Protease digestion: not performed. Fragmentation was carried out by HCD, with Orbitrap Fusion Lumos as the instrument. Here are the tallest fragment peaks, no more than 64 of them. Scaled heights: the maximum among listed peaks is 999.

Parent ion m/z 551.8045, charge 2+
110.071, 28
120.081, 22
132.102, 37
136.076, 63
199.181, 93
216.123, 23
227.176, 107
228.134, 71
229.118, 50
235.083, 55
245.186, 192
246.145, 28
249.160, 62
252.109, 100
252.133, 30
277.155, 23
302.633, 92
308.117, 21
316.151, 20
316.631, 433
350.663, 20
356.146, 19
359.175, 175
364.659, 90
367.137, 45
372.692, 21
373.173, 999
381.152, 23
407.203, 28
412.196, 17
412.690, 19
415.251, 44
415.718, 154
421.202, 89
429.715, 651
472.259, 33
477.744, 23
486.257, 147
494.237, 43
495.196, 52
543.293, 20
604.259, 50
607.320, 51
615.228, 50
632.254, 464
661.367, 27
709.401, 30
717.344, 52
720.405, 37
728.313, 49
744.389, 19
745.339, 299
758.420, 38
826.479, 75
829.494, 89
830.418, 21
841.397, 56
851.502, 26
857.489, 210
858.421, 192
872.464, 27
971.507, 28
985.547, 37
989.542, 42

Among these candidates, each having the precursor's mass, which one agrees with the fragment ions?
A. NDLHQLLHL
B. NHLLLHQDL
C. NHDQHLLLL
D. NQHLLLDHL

Select C (NHDQHLLLL).

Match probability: 99%
Peak annotations: 132.102 y(1); 245.186 y(2); 851.502 y(7); 252.109 b(2); 367.137 b(3); 495.196 b(4); 632.254 b(5); 316.631 b(5)^2; 745.339 b(6); 373.173 b(6)^2; 858.421 b(7); 429.715 b(7)^2; 971.507 b(8); 486.257 b(8)^2; 227.176 y(2)-H2O; 235.083 b(2)-NH3; 615.228 b(5)-NH3; 308.117 b(5)-NH3^2; 728.313 b(6)-NH3; 364.659 b(6)-NH3^2; 841.397 b(7)-NH3; 421.202 b(7)-NH3^2; 477.744 b(8)-NH3^2; 604.259 a(5); 717.344 a(6); 543.293 p-NH3^2; 381.152 int. HDQ; 494.237 int. DQHL; 110.071 H immonium